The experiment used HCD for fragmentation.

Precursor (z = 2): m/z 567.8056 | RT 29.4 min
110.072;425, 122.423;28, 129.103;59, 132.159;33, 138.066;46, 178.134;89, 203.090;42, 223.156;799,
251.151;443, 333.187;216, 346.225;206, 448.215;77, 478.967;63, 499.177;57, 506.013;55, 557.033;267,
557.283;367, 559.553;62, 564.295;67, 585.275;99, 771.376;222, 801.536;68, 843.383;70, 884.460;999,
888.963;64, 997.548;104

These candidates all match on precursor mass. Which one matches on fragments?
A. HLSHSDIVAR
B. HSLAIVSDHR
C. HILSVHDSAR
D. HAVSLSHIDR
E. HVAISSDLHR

C, sequence HILSVHDSAR. Count the b and y ions that match: 3 for A, 1 for B, 7 for C, 1 for D and 1 for E.

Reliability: 99%
Matched peaks:
y3 +SAR 333.187
y4 +D 448.215
y5 +H 585.275
y7 +SV 771.376
y8 +L 884.460
y9 +I 997.548
b2 +HI 251.151
b3-H2O 346.225
a2 223.156
H immonium 110.072